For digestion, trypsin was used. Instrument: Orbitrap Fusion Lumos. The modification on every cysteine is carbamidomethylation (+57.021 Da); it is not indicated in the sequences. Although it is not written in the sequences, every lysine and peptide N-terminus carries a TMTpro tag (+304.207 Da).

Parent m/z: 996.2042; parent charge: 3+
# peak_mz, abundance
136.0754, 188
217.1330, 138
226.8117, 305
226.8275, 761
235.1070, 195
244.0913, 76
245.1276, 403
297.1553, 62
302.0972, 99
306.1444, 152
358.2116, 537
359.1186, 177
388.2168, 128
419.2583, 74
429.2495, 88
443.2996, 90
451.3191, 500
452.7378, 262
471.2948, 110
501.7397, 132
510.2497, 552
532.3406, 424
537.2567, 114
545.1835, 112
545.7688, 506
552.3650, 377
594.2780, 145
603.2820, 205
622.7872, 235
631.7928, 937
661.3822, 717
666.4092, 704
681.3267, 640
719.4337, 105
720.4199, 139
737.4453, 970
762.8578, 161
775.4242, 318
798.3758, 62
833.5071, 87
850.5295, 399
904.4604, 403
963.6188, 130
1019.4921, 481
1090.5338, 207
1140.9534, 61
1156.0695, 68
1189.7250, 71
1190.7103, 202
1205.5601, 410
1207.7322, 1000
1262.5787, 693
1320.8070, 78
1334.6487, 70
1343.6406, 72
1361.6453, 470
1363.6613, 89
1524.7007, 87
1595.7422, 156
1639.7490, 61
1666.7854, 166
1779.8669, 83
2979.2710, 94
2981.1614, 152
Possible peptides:
1. GGLENEDADGVYAALPFLIANTK 99%
Molecular formula: C122[13C]14H214N28[15N]4O42
Precursor mass error: -1.2 ppm
Bonds covered: 20 of 22
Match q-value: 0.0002
Stretches of unproven order: G1-G2, P16-F17
Ions assigned: 136.0754 [imm. Y] | 217.1330 [int(PF-CO)] | 235.1070 [int(YA)] | 244.0913 [int(EN)] | 245.1276 [int(PF)] | 302.0972 [int(DAD)] | 306.1444 [int(YAA)] | 358.2116 [int(LPF)] | 359.1186 [int(NED)] | 419.2583 [b2] | 429.2495 [int(ALPF)] | 451.3191 [y1] | 471.2948 [int(LPFL)] | 532.3406 [b3] | 552.3650 [y2] | 661.3822 [b4] | 666.4092 [y3] | 719.4337 [y4-H2O] | 720.4199 [y4-NH3] | 737.4453 [y4] | 775.4242 [b5] | 833.5071 [y5-NH3] | 850.5295 [y5] | 904.4604 [b6] | 963.6188 [y6] | 1019.4921 [b7] | 1090.5338 [b8] | 1189.7250 [y8-H2O] | 1190.7103 [y8-NH3] | 1205.5601 [b9] | 1207.7322 [y8] | 1262.5787 [b10] | 1320.8070 [y9] | 1343.6406 [b11-H2O] | 1361.6453 [b11] | 1524.7007 [b12] | 1595.7422 [b13] | 1666.7854 [b14] | 1779.8669 [b15]